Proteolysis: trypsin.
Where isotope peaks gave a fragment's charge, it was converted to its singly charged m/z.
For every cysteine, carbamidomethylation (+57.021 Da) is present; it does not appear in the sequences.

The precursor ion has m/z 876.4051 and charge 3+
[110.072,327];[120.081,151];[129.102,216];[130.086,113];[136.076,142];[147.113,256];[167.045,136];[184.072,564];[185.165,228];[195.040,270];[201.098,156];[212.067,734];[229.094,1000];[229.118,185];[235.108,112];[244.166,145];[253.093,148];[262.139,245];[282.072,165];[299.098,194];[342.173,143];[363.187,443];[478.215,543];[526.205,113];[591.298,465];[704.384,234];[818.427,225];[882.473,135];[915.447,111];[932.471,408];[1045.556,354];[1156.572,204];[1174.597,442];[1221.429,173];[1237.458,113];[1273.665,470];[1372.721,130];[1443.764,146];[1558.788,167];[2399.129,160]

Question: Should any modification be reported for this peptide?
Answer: No modification to report.

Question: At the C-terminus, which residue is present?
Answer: The residue is lysine (K).

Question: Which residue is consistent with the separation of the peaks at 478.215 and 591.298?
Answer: Subtraction gives 113.083, which matches the residue mass of leucine or isoleucine (L/I) (113.084).

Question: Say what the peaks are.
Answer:
- Imm-H, 110.072
- y1-18, 129.102
- y1-17, 130.086
- y1, 147.113
- a2, 201.098
- b2-17, 212.067
- b2, 229.094
- VE internal, 229.118
- HD internal, 253.093
- y2, 262.139
- b3-17, 299.098
- y3, 363.187
- y4, 478.215
- b11-18(2+), 526.205
- y5, 591.298
- y6, 704.384
- y7, 818.427
- y8-17, 915.447
- y8, 932.471
- y9, 1045.556
- y10, 1174.597
- b13-18, 1237.458
- y11, 1273.665
- y12, 1372.721
- y13, 1443.764
- y14, 1558.788
- y23, 2399.129

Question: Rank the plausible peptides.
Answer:
1. NNSGNDGAAMHDAVVELNNLLDTDK | firm

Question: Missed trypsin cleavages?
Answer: No site was missed.

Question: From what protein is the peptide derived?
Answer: SFRICE_002659 (SFRICE_002659, A0A2H1W5M2, Spodoptera frugiperda), residues 205 to 229 (not unique: other genes encoding it, 1).